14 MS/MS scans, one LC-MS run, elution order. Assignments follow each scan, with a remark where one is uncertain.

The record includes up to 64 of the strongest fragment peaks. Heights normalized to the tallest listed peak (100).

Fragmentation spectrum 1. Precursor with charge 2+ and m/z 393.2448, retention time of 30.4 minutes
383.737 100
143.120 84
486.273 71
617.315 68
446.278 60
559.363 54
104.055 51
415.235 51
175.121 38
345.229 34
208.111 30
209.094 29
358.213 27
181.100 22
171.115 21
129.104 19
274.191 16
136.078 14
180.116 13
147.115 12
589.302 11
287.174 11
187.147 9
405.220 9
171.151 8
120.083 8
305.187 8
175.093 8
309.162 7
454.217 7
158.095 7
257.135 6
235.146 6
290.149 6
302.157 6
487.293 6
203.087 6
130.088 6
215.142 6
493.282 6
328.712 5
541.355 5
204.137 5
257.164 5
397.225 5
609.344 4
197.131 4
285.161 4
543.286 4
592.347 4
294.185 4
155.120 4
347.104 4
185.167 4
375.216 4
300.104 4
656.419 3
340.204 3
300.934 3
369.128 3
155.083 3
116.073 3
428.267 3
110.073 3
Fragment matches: 175.121 y1, 274.191 y2, 345.229 y3, 446.278 y4, 559.363 y5, 656.419 y6, 328.712 y6^2, 158.095 y1-17, 257.164 y2-17, 428.267 y4-18, 541.355 y5-18, 208.111 b2-18, 209.094 b2-17, 493.282 b5-18, 592.347 b6-18, 383.737 p-18^2
Best candidate: QPLTAVR picked at isotope +1
Chance of being right: 0.99

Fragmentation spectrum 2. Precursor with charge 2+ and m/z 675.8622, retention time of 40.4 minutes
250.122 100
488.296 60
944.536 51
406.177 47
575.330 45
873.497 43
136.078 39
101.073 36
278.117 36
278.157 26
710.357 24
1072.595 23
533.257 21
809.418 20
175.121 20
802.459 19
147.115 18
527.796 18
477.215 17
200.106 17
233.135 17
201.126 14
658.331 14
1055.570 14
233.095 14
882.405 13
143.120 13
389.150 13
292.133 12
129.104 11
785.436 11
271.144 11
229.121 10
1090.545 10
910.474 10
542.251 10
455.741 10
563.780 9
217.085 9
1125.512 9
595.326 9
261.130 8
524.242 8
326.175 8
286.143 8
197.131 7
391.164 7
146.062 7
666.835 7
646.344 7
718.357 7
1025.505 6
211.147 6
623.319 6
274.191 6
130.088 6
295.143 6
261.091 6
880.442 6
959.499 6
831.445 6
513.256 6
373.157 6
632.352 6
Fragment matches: 147.115 y1, 278.157 y2, 488.296 y4, 575.330 y5, 802.459 y7, 873.497 y8, 944.536 y9, 1072.595 y10, 278.117 b2, 406.177 b3, 477.215 b4, 129.104 y1-18, 130.088 y1-17, 261.130 y2-17, 785.436 y7-17, 1055.570 y10-17, 527.796 y10-18^2, 261.091 b2-17, 389.150 b3-17, 250.122 a2, 200.106 QA internal, 211.147 PI internal, 271.144 QAA internal, 292.133 YQ internal, 101.073 imm(Q), 136.078 imm(Y)
Best candidate: NYQAAQVSPIMK picked at isotope +1
Chance of being right: 0.99

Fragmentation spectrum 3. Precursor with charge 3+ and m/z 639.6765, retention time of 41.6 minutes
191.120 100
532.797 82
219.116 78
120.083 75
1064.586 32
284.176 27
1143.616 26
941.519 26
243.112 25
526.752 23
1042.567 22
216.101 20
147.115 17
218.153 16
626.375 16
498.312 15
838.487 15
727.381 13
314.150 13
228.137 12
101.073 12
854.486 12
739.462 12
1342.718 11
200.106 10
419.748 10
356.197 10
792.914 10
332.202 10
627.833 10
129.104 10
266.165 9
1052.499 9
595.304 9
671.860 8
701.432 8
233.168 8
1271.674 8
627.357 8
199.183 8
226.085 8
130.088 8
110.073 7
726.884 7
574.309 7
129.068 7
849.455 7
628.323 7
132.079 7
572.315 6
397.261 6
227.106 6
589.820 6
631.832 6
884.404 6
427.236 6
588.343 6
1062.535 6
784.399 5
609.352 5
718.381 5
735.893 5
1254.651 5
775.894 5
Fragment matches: 147.115 y1, 284.176 y2, 397.261 y3, 498.312 y4, 626.375 y5, 739.462 y6, 854.486 y7, 941.519 y8, 1042.567 y9, 1143.616 y10, 572.315 y10^2, 1271.674 y11, 1342.718 y12, 671.860 y12^2, 735.893 y13^2, 792.914 y14^2, 849.455 y15^2, 219.116 b2, 332.202 b3, 574.309 b5, 1062.535 b10, 129.104 y1-18, 130.088 y1-17, 266.165 y2-18, 1254.651 y11-17, 627.833 y11-17^2, 726.884 y13-18^2, 727.381 y13-17^2, 784.399 y14-17^2, 628.323 b6-17, 191.120 a2, 200.106 QA internal, 228.137 LN internal, 243.112 NQ internal, 314.150 NQA internal, 356.197 LNQ internal, 427.236 LNQA internal, 101.073 imm(Q), 110.073 imm(H), 120.083 imm(F)
Best candidate: AFLNQAQTTSDIQTIHK picked at isotope +1
Chance of being right: 0.99

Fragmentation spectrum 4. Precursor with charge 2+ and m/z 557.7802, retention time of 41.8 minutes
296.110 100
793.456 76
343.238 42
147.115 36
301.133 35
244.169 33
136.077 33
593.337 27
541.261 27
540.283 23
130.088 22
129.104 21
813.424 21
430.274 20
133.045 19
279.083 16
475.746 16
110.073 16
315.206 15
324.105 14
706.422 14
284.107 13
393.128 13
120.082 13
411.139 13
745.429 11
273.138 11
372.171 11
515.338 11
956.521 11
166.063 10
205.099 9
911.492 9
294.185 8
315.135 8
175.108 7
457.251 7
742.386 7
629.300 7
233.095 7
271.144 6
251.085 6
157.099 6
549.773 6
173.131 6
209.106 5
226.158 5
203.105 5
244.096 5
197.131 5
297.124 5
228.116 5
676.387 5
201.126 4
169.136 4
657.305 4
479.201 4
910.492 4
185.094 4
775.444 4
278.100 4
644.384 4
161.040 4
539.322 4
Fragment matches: 147.115 y1, 294.185 y2, 457.251 y3, 629.300 y5, 742.386 y6, 813.424 y7, 475.746 y8^2, 301.133 b2, 372.171 b3, 657.305 b6, 129.104 y1-18, 130.088 y1-17, 273.138 a2, 110.073 imm(H), 120.082 imm(F), 136.077 imm(Y)
Best candidate: YHAIGDYFK picked at isotope +1
Chance of being right: 0.99

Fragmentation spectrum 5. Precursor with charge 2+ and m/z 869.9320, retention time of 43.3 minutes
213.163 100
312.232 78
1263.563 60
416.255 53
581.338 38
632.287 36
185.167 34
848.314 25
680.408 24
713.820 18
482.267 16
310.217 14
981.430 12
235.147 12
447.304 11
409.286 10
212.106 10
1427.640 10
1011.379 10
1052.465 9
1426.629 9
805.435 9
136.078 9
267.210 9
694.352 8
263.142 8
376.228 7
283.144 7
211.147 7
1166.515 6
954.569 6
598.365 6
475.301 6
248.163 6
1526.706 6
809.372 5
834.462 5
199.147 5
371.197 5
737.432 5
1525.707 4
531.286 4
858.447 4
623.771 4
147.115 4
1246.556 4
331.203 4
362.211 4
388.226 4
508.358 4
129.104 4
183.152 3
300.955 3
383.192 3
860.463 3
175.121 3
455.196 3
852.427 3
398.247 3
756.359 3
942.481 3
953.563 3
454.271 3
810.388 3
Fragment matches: 147.115 y1, 248.163 y2, 416.255 y4, 531.286 y5, 694.352 y6, 809.372 y7, 981.430 y9, 1052.465 y10, 1166.515 y11, 1263.563 y12, 632.287 y12^2, 1426.629 y13, 713.820 y13^2, 1525.707 y14, 213.163 b2, 312.232 b3, 475.301 b4, 129.104 y1-18, 398.247 y4-18, 623.771 y12-17^2, 185.167 a2, 447.304 a4, 199.147 VV internal, 212.106 PN internal, 235.147 VY-28 internal, 263.142 VY internal, 283.144 PNA internal, 362.211 VVY internal, 455.196 PNAGD internal, 136.078 imm(Y), 1427.640 y13 isotope, 1526.706 y14 isotope
Best candidate: IVVYPNAGDDYDPATK picked at isotope +1
Chance of being right: 0.99

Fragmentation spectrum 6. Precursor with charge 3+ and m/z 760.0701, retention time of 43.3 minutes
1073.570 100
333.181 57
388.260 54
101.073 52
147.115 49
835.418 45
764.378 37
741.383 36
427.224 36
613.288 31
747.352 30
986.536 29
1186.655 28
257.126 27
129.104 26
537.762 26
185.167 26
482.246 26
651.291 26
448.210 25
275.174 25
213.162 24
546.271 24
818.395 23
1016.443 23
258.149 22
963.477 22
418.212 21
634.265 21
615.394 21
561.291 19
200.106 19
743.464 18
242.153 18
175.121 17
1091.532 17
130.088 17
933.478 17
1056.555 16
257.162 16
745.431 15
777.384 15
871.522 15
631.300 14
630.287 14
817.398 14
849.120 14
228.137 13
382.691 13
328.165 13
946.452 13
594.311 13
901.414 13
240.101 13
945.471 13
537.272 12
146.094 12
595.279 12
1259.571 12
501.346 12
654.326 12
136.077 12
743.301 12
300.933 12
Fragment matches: 147.115 y1, 275.174 y2, 388.260 y3, 501.346 y4, 615.394 y5, 986.536 y8, 1073.570 y9, 1186.655 y10, 651.291 b5, 764.378 b6, 382.691 b6^2, 835.418 b7, 418.212 b7^2, 963.477 b8, 482.246 b8^2, 1091.532 b9, 546.271 b9^2, 945.471 b16^2, 129.104 y1-18, 130.088 y1-17, 257.162 y2-18, 258.149 y2-17, 634.265 b5-17, 747.352 b6-17, 817.398 b7-18, 818.395 b7-17, 946.452 b8-17, 537.272 b9-18^2, 537.762 b9-17^2, 101.073 a1, 200.106 AQ internal, 228.137 NI internal, 242.153 QL internal, 257.126 QQ internal, 328.165 AQQ internal
Best candidate: QHQEQLAQQLSDQQNILQK picked at isotope +1
Chance of being right: 0.99

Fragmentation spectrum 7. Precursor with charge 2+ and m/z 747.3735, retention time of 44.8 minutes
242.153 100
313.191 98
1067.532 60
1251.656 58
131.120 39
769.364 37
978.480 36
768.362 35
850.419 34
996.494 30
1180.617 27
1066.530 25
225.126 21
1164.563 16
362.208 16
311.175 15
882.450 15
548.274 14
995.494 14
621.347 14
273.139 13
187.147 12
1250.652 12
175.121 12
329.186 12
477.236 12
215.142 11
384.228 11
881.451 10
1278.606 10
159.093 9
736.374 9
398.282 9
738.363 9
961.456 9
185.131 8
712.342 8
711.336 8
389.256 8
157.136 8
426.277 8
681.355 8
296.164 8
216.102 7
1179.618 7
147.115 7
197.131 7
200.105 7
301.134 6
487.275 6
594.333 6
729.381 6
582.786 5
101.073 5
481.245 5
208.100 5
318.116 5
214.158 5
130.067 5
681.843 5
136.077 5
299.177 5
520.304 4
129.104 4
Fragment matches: 175.121 y1, 389.256 y3, 621.347 y5, 736.374 y6, 850.419 y7, 978.480 y8, 1164.563 y9, 582.786 y9^2, 1278.606 y10, 215.142 b2, 329.186 b3, 961.456 y8-17, 197.131 b2-18, 311.175 b3-18, 187.147 a2, 738.363 p-17^2, 101.073 imm(Q), 159.093 imm(W)
Best candidate: ITNWQNDTMTIR picked at isotope +1
Chance of being right: 0.99

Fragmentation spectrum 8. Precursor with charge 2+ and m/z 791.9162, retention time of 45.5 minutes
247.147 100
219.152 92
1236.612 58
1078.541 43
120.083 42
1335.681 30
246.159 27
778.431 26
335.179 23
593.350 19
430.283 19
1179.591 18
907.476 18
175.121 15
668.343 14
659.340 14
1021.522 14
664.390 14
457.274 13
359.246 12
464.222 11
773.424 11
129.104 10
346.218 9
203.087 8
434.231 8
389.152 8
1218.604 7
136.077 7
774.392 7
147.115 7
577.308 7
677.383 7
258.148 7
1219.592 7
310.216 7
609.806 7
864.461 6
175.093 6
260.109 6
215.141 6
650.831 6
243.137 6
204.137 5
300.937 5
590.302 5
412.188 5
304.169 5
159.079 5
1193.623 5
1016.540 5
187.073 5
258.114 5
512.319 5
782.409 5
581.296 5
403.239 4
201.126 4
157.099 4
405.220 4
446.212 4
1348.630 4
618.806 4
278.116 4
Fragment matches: 175.121 y1, 246.159 y2, 359.246 y3, 430.283 y4, 593.350 y5, 664.390 y6, 778.431 y7, 907.476 y8, 1021.522 y9, 1078.541 y10, 1179.591 y11, 590.302 y11^2, 1236.612 y12, 618.806 y12^2, 1335.681 y13, 668.343 y13^2, 247.147 b2, 346.218 b3, 403.239 b4, 581.296 y11-18^2, 1218.604 y12-18, 1219.592 y12-17, 609.806 y12-18^2, 659.340 y13-18^2, 219.152 a2, 782.409 p-18^2, 129.104 VG-28 internal, 157.099 VG internal, 159.079 GT internal, 258.148 VGT internal, 120.083 imm(F), 136.077 imm(Y)
Best candidate: FVVGTGNENAYAIAR picked at isotope +1
Chance of being right: 0.99

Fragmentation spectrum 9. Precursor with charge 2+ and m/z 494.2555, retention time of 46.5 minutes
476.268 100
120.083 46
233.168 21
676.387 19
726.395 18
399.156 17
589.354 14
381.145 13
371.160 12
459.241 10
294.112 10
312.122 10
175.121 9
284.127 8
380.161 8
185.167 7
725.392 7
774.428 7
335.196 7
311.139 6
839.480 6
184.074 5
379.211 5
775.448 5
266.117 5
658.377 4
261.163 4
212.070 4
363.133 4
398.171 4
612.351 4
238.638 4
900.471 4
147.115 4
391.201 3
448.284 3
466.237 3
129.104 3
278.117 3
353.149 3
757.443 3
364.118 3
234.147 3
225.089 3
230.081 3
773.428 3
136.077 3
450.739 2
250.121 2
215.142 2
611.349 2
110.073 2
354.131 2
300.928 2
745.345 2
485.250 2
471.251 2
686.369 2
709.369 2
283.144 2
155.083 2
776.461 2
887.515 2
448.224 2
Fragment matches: 175.121 y1, 379.211 y3, 476.268 y4, 238.638 y4^2, 589.354 y5, 676.387 y6, 312.122 b3, 399.156 b4, 459.241 y4-17, 658.377 y6-18, 757.443 y7-18, 294.112 b3-18, 381.145 b4-18, 284.127 a3, 371.160 a4, 485.250 p-18^2, 155.083 PG internal, 120.083 imm(F)
Best candidate: N[Ammonia-loss]DVSIPGFR
Chance of being right: 0.70
Not ruled out: something else, probability 0.30

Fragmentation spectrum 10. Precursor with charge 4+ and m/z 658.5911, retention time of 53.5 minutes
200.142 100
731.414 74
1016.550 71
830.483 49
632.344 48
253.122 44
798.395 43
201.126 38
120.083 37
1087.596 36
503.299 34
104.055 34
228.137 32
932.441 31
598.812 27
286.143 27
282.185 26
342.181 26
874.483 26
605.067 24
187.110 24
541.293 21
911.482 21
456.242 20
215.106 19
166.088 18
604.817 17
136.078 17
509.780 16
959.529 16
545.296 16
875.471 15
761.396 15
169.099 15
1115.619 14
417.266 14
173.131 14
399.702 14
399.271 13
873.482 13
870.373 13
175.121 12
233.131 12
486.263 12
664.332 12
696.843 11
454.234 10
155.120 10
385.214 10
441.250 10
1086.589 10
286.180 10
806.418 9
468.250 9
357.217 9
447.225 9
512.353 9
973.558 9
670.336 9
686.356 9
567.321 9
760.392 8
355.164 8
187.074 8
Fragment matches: 175.121 y1, 541.293 y4, 670.336 y5, 798.395 y7, 399.702 y7^2, 911.482 y8, 456.242 y8^2, 598.812 y11^2, 664.332 y12^2, 604.817 y21^4, 215.106 b2, 187.110 a2, 286.143 N[Deamidated]GI internal, 104.055 imm(M), 136.078 imm(Y), 605.067 y21^4 isotope
Best candidate: VDPYLRPIYDAMN[Deamidated]GIIGAEHTQR picked at isotope +1
Chance of being right: 0.90

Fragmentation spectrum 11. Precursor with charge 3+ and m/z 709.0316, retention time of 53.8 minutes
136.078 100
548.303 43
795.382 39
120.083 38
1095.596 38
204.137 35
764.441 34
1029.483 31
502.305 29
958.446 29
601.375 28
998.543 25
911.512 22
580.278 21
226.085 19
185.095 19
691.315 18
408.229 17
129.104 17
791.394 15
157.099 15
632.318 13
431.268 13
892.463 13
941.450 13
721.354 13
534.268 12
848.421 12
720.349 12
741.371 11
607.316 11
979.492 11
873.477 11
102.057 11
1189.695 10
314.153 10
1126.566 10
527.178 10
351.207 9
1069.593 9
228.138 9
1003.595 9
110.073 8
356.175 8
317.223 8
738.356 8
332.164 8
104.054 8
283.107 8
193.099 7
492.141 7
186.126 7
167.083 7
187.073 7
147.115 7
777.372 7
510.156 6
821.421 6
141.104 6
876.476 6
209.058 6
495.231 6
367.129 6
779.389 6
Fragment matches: 147.115 y1, 204.137 y2, 317.223 y3, 431.268 y4, 502.305 y5, 601.375 y6, 764.441 y7, 911.512 y8, 998.543 y9, 1095.596 y10, 548.303 y10^2, 607.316 b5, 738.356 b6, 795.382 b7, 958.446 b8, 1029.483 b9, 129.104 y1-18, 186.126 y2-18, 720.349 b6-18, 777.372 b7-18, 157.099 PS-28 internal, 167.083 PS-18 internal, 185.095 PS internal, 228.138 NI internal, 332.164 YAP internal, 495.231 PSFY internal, 102.057 imm(E), 104.054 imm(M), 120.083 imm(F), 136.078 imm(Y), 721.354 b6-18 isotope
Best candidate: KYESVMGYAPSFYVANIGK picked at isotope +1
Chance of being right: 0.99

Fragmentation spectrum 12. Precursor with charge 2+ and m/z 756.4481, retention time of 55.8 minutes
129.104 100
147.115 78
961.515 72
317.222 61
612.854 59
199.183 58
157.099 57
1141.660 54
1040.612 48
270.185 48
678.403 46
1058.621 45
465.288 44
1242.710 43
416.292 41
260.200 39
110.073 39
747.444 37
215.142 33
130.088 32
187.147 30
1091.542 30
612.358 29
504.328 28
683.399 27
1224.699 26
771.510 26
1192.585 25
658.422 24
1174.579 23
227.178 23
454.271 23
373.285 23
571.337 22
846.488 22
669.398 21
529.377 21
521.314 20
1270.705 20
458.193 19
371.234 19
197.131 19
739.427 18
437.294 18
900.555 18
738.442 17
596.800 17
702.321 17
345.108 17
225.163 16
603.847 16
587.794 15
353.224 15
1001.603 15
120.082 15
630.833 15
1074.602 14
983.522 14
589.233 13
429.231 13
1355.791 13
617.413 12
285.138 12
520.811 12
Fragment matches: 147.115 y1, 260.200 y2, 317.222 y3, 416.292 y4, 529.377 y5, 658.422 y6, 771.510 y7, 900.555 y8, 1001.603 y9, 1058.621 y10, 1141.660 y11, 571.337 y11^2, 1242.710 y12, 1355.791 y13, 678.403 y13^2, 157.099 b2, 270.185 b3, 371.234 b4, 454.271 b5, 983.522 b10, 130.088 y1-17, 1040.612 y10-18, 520.811 y10-18^2, 1224.699 y12-18, 612.854 y12-18^2, 669.398 y13-18^2, 353.224 b4-18, 129.104 a2, 747.444 p-18^2, 187.147 LT-28 internal, 197.131 LT-18 internal, 215.142 LT internal
Best candidate: GVLTT[Dehydrated]GTEIEIVGLK
Chance of being right: 0.80
Not ruled out: GVLTTGT[Dehydrated]EIEIVGLK, probability 0.05; something else, probability 0.15
These differ only in where the modification sits.

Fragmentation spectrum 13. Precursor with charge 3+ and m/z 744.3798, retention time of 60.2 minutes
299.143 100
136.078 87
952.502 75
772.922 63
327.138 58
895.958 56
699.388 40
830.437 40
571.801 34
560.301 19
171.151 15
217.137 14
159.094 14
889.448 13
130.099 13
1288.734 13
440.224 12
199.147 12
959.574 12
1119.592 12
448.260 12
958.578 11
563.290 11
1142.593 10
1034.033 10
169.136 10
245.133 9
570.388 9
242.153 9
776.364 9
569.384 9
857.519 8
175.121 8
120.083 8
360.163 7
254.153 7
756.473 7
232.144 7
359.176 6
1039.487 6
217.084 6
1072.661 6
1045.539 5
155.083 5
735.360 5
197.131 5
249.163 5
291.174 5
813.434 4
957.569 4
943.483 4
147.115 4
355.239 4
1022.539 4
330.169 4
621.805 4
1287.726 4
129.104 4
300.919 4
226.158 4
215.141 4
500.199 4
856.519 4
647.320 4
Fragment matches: 175.121 y1, 699.388 y12^2, 772.922 y13^2, 830.437 y14^2, 895.958 y15^2, 952.502 y16^2, 1034.033 y17^2, 327.138 b2, 440.224 b3, 299.143 a2, 169.136 PV-28 internal, 197.131 PV internal, 245.133 LM internal, 360.163 LMD internal, 120.083 imm(F), 136.078 imm(Y)
Best candidate: YYLMDFPVLLNGETENRR picked at isotope +1
Chance of being right: 0.90

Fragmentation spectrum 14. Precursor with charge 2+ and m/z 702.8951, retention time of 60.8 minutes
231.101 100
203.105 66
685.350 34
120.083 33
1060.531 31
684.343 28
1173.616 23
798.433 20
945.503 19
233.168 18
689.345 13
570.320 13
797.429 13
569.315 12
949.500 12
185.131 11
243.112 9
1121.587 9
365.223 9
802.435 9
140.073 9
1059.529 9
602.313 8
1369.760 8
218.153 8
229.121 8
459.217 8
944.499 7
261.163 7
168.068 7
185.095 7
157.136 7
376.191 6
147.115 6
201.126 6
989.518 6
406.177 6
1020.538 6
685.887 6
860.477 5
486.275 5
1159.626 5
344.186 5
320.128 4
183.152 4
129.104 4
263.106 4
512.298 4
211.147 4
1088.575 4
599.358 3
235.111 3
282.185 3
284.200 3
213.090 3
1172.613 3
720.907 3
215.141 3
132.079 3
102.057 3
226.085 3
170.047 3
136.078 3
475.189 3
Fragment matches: 602.313 y5, 689.345 y6, 802.435 y7, 949.500 y8, 1020.538 y9, 1121.587 y10, 185.131 b2, 284.200 b3, 157.136 a2, 120.083 imm(F)
Best candidate: ALVTAFLSPWSGR
Chance of being right: 0.98

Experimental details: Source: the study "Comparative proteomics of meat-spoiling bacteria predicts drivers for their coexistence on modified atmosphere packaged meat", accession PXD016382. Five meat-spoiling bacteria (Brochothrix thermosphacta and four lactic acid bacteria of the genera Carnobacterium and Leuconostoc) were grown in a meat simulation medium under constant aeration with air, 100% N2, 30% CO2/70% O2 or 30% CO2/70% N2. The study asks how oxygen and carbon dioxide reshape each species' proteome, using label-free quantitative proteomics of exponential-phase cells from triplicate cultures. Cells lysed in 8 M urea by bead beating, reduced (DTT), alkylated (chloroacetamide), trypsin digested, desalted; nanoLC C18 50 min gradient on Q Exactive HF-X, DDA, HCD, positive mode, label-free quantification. Experimental condition: material: bacterial cells; medium: meat simulation medium; time: exponential growth phase. Digested with trypsin. Run on Q Exactive HF-X, fragmented with HCD.